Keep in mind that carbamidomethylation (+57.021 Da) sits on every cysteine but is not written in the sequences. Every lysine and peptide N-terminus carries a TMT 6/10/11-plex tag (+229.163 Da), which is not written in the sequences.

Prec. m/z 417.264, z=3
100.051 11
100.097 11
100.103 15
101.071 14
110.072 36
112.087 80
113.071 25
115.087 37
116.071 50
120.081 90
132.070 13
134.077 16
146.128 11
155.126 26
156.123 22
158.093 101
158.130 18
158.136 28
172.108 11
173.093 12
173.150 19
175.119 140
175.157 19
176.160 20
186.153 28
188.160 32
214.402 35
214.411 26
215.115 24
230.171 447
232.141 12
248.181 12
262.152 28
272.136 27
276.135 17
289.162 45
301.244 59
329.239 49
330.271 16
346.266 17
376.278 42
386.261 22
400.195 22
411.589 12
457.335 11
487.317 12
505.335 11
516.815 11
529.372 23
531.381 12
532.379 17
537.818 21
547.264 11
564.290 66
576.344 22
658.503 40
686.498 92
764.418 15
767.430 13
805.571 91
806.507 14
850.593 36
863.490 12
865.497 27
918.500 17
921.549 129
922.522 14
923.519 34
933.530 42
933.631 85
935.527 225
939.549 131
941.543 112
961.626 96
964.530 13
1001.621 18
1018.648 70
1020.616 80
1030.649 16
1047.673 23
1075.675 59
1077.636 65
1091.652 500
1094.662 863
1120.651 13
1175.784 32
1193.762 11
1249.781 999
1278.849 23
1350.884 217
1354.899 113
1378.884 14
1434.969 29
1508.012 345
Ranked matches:
  VKFQGGR, 95%
Intensity explained: 43%
Cleavages seen: 5 of 6
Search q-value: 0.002
Protein: U6 snRNA-associated Sm-like protein LSm7 (LSM7, Q9UK45)
Peak identities:
175.119 → y1
232.141 → y2
289.162 → y3
564.290 → y5
921.549 → y6
329.239 → b1
686.498 → b2
961.626 → b4
1018.648 → b5
1075.675 → b6
158.093 → y1-NH3
215.115 → y2-NH3
272.136 → y3-NH3
400.195 → y4-NH3
547.264 → y5-NH3
1001.621 → b5-NH3
301.244 → a1
658.503 → a2
805.571 → a3
933.631 → a4
1047.673 → a6
411.589 → p-NH3^3+
1249.781 → p
101.071 → Imm-Q
112.087 → Imm-R-NH3
120.081 → Imm-F
230.171 → tag ion

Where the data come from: The sample is from Homo sapiens. Recorded for this sample: strain: iPSC line with NKX2-1 GFP and SFTPC tdTomato reporters; material: iPSC-derived alveolar epithelial type 2 cells; genotype: doxycycline-inducible KRAS G12D in AAVS1; extract: whole proteome; tmt mix: doxycycline vs vehicle. Proteolysis was carried out with trypsin. Acquired on Q Exactive HF-X. The peak lists were processed by MaxQuant, which moves fragments of known charge to their 1+ m/z.